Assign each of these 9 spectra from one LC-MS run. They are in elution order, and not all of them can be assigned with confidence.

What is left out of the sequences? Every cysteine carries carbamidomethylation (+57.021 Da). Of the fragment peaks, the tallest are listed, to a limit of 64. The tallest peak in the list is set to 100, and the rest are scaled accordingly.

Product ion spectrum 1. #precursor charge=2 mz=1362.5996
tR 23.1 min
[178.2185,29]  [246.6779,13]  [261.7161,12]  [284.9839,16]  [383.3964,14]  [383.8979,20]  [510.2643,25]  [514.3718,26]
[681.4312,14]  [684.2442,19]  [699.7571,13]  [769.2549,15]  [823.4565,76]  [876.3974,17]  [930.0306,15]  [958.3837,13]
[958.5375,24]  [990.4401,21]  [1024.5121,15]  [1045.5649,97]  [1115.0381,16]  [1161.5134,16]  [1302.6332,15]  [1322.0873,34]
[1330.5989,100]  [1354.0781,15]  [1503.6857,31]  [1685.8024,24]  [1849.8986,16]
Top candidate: no peptide assigned

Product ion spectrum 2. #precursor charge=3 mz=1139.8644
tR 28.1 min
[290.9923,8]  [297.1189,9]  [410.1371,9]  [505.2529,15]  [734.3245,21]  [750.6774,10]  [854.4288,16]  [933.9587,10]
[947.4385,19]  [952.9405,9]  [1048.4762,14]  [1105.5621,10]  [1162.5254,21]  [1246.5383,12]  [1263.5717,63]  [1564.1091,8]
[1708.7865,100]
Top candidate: unknown

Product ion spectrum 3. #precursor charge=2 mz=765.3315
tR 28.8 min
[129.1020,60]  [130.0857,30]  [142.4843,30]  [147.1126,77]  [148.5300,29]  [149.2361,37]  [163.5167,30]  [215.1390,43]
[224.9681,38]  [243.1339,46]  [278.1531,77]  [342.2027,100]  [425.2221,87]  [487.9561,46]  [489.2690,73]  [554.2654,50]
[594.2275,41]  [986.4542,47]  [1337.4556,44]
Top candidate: none found

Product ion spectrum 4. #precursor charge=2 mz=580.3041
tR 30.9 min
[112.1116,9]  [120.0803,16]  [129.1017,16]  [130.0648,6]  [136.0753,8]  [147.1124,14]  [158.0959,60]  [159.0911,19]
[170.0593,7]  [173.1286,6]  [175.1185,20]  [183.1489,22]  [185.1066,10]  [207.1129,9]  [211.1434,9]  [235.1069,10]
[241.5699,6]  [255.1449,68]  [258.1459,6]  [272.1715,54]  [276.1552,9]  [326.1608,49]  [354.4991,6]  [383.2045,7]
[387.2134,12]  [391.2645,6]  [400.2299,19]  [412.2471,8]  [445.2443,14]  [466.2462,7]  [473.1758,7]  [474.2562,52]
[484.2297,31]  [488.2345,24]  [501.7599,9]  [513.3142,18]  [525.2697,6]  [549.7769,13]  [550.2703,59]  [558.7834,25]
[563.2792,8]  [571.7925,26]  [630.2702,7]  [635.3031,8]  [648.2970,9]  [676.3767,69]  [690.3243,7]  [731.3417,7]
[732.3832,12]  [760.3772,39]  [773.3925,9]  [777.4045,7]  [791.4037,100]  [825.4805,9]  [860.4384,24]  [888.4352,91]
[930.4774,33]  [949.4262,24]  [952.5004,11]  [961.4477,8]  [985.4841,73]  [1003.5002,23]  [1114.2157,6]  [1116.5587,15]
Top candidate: unassigned

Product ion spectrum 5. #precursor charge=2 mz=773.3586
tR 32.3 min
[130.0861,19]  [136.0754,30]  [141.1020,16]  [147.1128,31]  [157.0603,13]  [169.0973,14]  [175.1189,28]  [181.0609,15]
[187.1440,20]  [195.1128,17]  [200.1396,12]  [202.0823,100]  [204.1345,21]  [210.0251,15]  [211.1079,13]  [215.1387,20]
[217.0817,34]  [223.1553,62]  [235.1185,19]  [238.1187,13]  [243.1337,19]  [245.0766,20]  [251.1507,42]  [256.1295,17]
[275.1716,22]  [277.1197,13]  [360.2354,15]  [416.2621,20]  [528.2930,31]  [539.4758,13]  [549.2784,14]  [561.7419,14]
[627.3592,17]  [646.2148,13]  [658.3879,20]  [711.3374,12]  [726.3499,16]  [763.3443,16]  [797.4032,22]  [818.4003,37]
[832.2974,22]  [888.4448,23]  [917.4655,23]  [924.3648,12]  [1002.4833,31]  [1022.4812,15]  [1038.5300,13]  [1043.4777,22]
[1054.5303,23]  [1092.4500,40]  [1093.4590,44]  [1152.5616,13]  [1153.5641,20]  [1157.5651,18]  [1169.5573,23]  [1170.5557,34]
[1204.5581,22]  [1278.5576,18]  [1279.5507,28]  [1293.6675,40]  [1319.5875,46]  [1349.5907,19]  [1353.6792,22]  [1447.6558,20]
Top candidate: unknown

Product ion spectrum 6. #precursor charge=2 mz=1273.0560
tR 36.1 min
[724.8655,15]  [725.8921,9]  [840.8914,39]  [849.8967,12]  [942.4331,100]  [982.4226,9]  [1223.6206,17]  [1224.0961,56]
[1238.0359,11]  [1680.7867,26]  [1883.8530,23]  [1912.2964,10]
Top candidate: unassigned

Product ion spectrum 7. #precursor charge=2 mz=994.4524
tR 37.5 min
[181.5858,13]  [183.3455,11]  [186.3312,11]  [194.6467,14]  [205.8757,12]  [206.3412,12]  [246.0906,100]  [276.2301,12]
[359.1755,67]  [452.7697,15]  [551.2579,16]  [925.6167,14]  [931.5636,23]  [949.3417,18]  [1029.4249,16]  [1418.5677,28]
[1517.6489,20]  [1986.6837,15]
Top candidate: MNLIVMQENGCTTSFDK (prob. 0.60)
Interpreted peaks: 246.0906 (b2), 359.1755 (b3), 1029.4249 (y9)

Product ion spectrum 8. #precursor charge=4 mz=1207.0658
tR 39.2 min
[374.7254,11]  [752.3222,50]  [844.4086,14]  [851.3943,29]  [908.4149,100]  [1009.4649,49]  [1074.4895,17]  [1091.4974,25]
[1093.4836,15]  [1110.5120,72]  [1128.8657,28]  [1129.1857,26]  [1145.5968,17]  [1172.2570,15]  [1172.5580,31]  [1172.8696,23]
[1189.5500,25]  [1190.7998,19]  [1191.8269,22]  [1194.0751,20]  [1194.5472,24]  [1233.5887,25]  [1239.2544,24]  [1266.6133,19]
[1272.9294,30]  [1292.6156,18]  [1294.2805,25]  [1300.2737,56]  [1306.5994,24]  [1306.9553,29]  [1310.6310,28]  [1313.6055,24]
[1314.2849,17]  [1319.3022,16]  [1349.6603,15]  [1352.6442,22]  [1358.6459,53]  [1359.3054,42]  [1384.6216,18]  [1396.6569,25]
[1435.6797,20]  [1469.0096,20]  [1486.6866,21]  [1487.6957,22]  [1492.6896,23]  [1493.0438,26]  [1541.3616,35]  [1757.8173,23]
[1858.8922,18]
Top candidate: unidentified

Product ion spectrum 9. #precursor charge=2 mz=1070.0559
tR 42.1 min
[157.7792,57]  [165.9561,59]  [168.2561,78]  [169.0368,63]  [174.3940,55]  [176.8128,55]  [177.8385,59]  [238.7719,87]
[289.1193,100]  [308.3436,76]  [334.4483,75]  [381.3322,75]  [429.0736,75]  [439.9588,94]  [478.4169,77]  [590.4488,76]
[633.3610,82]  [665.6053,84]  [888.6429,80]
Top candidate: no peptide assigned

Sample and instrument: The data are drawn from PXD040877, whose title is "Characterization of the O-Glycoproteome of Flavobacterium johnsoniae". The sample analysed here came from Flavobacterium johnsoniae UW101. Recorded for this sample: strain: UW101; extract: SDS-PAGE gel bands, trypsin digest. The digest was prepared with trypsin. Tandem mass spectra were obtained on Orbitrap Fusion Lumos.